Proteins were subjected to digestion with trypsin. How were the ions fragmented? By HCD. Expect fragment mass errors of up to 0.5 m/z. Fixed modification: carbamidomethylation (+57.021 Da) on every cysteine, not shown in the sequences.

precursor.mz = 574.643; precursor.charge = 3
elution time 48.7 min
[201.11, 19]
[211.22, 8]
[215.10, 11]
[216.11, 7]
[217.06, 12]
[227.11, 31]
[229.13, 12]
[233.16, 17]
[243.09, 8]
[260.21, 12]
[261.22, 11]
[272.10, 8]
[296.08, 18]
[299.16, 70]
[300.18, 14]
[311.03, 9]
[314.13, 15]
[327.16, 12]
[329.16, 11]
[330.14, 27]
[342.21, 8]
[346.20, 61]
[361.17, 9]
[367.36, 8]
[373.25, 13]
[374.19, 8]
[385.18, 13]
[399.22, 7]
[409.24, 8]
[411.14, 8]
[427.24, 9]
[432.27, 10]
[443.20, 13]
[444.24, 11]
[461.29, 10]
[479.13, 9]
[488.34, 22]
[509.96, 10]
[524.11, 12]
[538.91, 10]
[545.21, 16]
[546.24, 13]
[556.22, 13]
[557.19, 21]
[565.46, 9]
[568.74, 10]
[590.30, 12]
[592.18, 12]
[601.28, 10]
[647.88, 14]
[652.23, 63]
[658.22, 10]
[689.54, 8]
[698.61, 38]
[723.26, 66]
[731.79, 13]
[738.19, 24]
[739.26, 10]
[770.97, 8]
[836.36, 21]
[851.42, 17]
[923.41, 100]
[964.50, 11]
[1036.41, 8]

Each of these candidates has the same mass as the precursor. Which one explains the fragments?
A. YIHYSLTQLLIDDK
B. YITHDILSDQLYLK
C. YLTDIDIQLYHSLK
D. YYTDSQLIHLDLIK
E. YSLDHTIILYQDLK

Candidate D, YYTDSQLIHLDLIK. Matched b and y ions per candidate: 1 for A, 3 for B, 4 for C, 12 for D and 3 for E.

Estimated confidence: 99%
Ions assigned: 243.09: y2-NH3, 260.21: y2, 272.10: b4 2+, 299.16: a2, 327.16: b2, 373.25: y3, 427.24: b7-H2O 2+, 488.34: y4, 568.74: precursor-H2O 3+, 590.30: y10 2+, 601.28: y5, 647.88: y11 2+, 689.54: y12-H2O 2+, 698.61: y12 2+, 723.26: b12-H2O 2+ or b12-NH3 2+, 731.79: b12 2+, 770.97: y13-H2O 2+, 851.42: y7, 964.50: y8